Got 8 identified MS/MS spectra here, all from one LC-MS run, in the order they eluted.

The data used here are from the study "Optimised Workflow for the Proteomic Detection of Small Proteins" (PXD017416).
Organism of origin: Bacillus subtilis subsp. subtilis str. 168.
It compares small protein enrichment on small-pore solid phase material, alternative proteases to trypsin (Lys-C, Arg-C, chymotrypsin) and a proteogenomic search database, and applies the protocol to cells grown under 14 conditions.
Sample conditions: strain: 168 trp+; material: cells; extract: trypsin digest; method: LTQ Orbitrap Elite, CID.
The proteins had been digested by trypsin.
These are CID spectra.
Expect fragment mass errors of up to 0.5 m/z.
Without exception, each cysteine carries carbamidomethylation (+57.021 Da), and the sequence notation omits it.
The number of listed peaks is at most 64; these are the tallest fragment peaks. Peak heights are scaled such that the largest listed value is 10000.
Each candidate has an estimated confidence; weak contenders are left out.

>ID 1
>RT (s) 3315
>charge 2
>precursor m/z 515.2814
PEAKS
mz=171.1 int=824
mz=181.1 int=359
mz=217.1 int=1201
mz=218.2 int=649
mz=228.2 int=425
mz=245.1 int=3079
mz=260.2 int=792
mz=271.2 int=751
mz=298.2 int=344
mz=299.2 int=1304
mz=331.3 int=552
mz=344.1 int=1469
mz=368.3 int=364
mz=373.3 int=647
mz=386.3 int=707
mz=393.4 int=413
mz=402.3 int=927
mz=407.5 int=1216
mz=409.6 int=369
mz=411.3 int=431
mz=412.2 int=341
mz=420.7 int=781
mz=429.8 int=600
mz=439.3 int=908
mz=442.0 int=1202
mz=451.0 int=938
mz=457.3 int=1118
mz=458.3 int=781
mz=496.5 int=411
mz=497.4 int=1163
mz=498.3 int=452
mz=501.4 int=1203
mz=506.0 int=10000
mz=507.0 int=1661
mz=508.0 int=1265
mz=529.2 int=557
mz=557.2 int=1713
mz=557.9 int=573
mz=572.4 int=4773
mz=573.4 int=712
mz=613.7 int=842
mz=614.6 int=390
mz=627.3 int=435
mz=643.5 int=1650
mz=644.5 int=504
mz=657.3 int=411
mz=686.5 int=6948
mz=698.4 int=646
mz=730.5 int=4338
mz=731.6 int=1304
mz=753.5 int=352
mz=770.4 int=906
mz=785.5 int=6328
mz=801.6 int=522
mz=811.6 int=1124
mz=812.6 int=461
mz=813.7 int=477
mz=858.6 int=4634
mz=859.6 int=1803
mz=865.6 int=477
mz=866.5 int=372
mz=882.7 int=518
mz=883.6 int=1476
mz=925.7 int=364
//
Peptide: DEVNAQILK
Estimated confidence: 99%
Labelled peaks:
mz,ion
217.1,a2
245.1,b2
260.2,y2
344.1,b3 or y6²⁺
373.3,y3
393.4,y7²⁺
501.4,y4
506.0,precursor-H2O²⁺
529.2,b5
572.4,y5
573.4,y5 iso1
657.3,b6
686.5,y6
753.5,b7-NH3
770.4,b7
785.5,y7
865.6,b8-H2O
883.6,b8

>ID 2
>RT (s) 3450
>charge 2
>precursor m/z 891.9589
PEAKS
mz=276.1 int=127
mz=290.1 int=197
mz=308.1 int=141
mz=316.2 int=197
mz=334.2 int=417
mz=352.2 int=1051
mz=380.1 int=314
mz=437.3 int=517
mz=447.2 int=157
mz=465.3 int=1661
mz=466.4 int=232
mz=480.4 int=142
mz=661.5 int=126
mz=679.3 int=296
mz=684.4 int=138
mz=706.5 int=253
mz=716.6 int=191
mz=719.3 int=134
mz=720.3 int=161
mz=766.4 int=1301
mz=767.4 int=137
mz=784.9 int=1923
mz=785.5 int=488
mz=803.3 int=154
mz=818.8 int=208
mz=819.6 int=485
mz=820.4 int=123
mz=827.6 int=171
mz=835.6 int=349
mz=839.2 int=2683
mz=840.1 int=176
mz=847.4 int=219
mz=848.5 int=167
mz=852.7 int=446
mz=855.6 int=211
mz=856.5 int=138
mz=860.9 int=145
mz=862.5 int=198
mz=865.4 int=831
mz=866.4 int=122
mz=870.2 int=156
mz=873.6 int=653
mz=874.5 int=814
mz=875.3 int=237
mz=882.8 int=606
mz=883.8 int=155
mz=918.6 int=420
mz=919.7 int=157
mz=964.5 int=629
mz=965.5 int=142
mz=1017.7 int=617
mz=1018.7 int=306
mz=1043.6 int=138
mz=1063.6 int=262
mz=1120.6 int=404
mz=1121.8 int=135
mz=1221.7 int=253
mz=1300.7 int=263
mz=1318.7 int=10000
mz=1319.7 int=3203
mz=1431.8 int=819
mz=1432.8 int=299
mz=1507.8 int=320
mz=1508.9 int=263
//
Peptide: LTHLPTGVVVSCQDEK
Estimated confidence: 99%
Labelled peaks:
mz,ion
334.2,b3-H2O
352.2,b3
437.3,a4
465.3,b4
466.4,b4 iso1
679.3,y5
766.4,y6
767.4,y6 iso1
784.9,y14²⁺
819.6,b8
835.6,y15²⁺
847.4,y7-H2O
865.4,y7
866.4,y7 iso1
918.6,b9
919.7,b9 iso1
964.5,y8
965.5,y8 iso1
1017.7,b10
1018.7,b10 iso1
1063.6,y9
1120.6,y10
1121.8,y10 iso1
1221.7,y11
1300.7,y12-H2O
1318.7,y12
1319.7,y12 iso1
1431.8,y13
1432.8,y13 iso1
1507.8,b14
1508.9,b14 iso1

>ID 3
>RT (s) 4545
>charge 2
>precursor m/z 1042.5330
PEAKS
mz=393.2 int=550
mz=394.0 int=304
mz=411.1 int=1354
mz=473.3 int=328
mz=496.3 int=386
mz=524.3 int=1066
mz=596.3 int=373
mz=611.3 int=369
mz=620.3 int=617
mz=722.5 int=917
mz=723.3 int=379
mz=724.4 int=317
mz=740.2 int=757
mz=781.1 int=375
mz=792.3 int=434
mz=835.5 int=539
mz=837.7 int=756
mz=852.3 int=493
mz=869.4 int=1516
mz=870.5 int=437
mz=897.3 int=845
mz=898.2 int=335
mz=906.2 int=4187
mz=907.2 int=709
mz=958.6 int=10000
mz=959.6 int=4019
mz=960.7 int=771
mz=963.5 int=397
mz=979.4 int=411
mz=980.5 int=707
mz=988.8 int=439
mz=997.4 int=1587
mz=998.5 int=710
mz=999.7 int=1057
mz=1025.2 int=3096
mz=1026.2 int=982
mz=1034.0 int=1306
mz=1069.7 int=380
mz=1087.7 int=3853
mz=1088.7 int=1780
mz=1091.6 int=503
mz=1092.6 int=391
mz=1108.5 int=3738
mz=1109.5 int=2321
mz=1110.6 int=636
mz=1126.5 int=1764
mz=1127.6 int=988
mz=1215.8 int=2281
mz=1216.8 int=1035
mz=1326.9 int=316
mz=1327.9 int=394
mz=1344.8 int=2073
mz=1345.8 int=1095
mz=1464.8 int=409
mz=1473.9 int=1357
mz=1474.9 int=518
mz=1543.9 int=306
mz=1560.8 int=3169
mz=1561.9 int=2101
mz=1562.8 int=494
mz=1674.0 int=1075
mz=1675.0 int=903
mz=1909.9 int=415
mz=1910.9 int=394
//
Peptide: CIHLSEEKEPQIFNAIR
Estimated confidence: 99%
Labelled peaks:
mz,ion
393.2,b3-H2O
411.1,b3
473.3,y4
496.3,a4
524.3,b4
611.3,b5
620.3,y5
722.5,b6-H2O
723.3,b6-H2O iso1
740.2,b6
781.1,y13²⁺
837.7,y14²⁺
869.4,b7
870.5,b7 iso1
897.3,y15-H2O²⁺
906.2,y15²⁺
958.6,y8
959.6,y8 iso1
979.4,b8-H2O
980.5,b8-NH3
997.4,b8
998.5,b8 iso1
1069.7,y9-H2O
1087.7,y9
1088.7,y9 iso1
1108.5,b9-H2O
1126.5,b9
1127.6,b9 iso1
1215.8,y10
1216.8,y10 iso1
1326.9,y11-H2O
1327.9,y11-NH3
1344.8,y11
1345.8,y11 iso1
1464.8,b12
1473.9,y12
1474.9,y12 iso1
1543.9,y13-NH3
1560.8,y13
1561.9,y13 iso1
1674.0,y14
1675.0,y14 iso1
1909.9,b16
1910.9,b16 iso1

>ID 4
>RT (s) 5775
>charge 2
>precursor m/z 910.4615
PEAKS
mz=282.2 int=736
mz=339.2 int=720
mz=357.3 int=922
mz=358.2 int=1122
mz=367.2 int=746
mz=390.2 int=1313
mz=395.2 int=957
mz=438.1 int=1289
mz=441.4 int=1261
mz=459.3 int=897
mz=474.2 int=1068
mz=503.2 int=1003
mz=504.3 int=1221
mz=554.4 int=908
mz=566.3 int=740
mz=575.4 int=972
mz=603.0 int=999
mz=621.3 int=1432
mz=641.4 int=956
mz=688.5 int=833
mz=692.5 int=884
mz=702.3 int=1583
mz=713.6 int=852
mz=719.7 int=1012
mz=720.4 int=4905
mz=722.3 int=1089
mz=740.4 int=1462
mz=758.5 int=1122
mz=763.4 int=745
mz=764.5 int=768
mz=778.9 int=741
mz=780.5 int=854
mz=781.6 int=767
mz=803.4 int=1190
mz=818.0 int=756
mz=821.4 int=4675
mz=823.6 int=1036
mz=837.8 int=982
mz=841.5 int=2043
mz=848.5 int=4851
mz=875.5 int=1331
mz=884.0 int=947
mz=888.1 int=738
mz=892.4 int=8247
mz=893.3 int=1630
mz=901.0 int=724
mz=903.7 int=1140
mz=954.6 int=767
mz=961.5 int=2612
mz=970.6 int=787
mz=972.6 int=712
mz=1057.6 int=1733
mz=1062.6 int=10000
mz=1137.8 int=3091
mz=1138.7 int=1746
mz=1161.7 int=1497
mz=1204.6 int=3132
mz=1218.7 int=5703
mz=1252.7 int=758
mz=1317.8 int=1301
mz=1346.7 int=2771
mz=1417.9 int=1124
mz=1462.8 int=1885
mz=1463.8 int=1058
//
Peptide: ETATAQGVTICIEEAVK
Estimated confidence: 99%
Labelled peaks:
mz,ion
474.2,b5
575.4,y5
641.4,b7-H2O
688.5,y6
740.4,b8-H2O
758.5,b8
841.5,b9-H2O
848.5,y7
954.6,b10-H2O
961.5,y8
972.6,b10
1062.6,y9
1161.7,y10
1218.7,y11
1346.7,y12
1417.9,y13

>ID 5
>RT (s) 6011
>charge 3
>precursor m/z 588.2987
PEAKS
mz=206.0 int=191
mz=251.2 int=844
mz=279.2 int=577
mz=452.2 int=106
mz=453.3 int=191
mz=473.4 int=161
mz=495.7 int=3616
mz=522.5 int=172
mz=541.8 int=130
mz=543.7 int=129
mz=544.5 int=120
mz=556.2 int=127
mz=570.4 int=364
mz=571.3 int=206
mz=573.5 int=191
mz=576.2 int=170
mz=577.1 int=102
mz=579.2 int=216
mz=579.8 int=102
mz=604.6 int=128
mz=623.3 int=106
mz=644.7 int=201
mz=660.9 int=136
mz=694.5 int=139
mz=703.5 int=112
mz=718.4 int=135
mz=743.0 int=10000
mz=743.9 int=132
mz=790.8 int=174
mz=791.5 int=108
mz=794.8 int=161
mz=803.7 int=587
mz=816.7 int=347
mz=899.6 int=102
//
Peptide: MFPVELDNVTVAYHK
Estimated confidence: 90%
Labelled peaks:
mz,ion
251.2,a2
279.2,b2
495.7,y13³⁺
644.7,y11²⁺
743.0,y13²⁺
816.7,y14²⁺

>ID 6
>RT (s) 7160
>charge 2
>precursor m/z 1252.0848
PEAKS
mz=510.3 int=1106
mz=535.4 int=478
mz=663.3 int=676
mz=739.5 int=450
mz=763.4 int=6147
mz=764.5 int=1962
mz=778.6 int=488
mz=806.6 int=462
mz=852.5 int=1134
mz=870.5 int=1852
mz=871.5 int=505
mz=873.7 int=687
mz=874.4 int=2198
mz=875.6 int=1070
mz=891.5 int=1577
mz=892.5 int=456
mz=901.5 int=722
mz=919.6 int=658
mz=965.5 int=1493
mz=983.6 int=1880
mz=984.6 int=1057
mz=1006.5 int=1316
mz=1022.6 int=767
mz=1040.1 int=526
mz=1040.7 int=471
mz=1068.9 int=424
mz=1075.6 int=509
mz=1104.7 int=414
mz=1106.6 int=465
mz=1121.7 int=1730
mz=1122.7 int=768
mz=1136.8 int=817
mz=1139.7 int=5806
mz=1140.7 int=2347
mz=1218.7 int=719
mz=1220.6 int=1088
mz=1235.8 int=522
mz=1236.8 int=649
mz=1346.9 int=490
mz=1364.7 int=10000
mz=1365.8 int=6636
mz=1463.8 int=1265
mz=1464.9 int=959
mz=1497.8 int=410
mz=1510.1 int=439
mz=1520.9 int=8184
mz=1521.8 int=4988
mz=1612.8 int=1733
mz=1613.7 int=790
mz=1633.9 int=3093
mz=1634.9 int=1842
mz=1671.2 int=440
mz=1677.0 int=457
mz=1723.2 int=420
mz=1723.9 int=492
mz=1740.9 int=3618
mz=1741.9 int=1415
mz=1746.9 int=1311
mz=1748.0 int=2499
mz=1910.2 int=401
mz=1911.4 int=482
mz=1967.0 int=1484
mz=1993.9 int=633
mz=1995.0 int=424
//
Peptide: ACAM(ox)SGYLLGVNPFDQPGVEAYK
Estimated confidence: 99%
Labelled peaks:
mz,ion
510.3,y4
739.5,b7-H2O
763.4,y7
764.5,y7 iso1
852.5,b8-H2O
870.5,b8
871.5,b8 iso1
873.7,y8-H2O
874.4,y8-NH3 or y16²⁺
891.5,y8
892.5,y8 iso1
965.5,b9-H2O
983.6,b9
984.6,b9 iso1
1006.5,y9
1022.6,b10-H2O
1040.7,b10
1121.7,b11-H2O
1122.7,b11-H2O iso1
1136.8,y21²⁺
1139.7,b11
1140.7,b11 iso1
1235.8,b12-H2O
1364.7,y12
1365.8,y12 iso1
1463.8,y13
1464.9,y13 iso1
1497.8,b14
1520.9,y14
1521.8,y14 iso1
1612.8,b15
1613.7,b15 iso1
1633.9,y15
1634.9,y15 iso1
1723.9,b16-NH3
1740.9,b16
1741.9,b16 iso1
1746.9,y16
1910.2,y17
1967.0,y18
1993.9,b19
1995.0,b19 iso1

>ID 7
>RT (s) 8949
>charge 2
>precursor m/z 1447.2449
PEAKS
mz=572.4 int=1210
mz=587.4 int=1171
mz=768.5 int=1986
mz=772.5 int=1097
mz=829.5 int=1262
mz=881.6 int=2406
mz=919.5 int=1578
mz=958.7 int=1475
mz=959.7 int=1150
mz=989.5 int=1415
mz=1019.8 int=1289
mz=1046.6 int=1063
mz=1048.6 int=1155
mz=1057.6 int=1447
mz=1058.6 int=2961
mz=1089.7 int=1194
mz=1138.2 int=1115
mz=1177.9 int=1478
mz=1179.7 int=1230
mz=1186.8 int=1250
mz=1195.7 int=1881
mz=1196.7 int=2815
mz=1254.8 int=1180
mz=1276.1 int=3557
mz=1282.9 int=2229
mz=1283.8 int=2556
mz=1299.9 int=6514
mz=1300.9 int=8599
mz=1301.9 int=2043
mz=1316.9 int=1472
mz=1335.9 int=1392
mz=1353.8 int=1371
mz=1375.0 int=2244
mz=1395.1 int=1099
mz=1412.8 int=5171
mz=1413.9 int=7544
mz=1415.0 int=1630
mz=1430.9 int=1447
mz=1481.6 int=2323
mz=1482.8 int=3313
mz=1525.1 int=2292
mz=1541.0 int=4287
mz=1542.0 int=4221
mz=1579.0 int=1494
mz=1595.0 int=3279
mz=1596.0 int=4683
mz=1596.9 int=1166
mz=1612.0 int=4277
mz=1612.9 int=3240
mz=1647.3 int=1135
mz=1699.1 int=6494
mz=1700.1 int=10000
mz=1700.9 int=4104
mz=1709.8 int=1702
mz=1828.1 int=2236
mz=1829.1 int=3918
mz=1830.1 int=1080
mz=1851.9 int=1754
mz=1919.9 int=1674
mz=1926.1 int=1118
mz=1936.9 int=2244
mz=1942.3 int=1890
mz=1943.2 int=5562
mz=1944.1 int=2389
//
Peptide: YASALFDIANESAQLNQVEEELIVVK
Estimated confidence: 90%
Labelled peaks:
mz,ion
768.5,b7
881.6,b8
958.7,y8
959.7,y8 iso1
1048.6,b10-H2O
1057.6,y9
1195.7,b11
1254.8,a12
1282.9,y11-NH3 or b12
1299.9,y11
1353.8,b13
1412.8,y12
1541.0,y13
1542.0,y13 iso1
1595.0,b15
1612.0,y14
1612.9,y14 iso1
1699.1,y15
1828.1,y16

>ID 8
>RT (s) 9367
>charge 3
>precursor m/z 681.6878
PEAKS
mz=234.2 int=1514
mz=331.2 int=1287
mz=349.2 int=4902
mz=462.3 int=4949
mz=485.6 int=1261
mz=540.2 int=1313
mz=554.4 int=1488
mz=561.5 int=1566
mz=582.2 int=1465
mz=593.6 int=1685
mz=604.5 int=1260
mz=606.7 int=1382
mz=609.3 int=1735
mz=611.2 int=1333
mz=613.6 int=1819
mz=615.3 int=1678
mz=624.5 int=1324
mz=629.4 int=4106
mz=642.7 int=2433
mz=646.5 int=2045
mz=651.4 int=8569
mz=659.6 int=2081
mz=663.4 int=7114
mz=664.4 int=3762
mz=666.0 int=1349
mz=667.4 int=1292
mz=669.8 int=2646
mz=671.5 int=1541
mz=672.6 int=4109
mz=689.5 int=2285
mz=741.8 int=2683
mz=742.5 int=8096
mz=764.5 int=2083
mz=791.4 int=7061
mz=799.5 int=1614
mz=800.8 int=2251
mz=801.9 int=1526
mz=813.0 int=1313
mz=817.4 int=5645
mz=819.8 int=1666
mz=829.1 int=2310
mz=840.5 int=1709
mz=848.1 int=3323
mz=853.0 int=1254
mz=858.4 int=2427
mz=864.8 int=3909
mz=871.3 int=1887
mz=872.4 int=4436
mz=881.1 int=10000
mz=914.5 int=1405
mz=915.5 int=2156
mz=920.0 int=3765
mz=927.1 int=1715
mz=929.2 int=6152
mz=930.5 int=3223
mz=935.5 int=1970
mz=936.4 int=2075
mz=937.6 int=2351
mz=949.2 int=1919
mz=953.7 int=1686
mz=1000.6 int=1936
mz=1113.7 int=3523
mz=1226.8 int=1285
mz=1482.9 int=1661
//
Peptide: GEEAELIEEIIQQVLDSK
Estimated confidence: 99%
Labelled peaks:
mz,ion
234.2,y2
331.2,y3-H2O
349.2,y3
462.3,y4
561.5,y5
611.2,b6-H2O
629.4,b6
651.4,y11²⁺
671.5,y6-H2O
689.5,y6
741.8,b13²⁺
742.5,b7
764.5,y13²⁺
791.4,b14²⁺
799.5,y7-H2O
817.4,y7
829.1,y14²⁺
848.1,b15²⁺
864.8,y15²⁺
871.3,b8
929.2,y16²⁺
930.5,y8
949.2,b17²⁺
1000.6,b9
1113.7,b10
1226.8,b11
1482.9,b13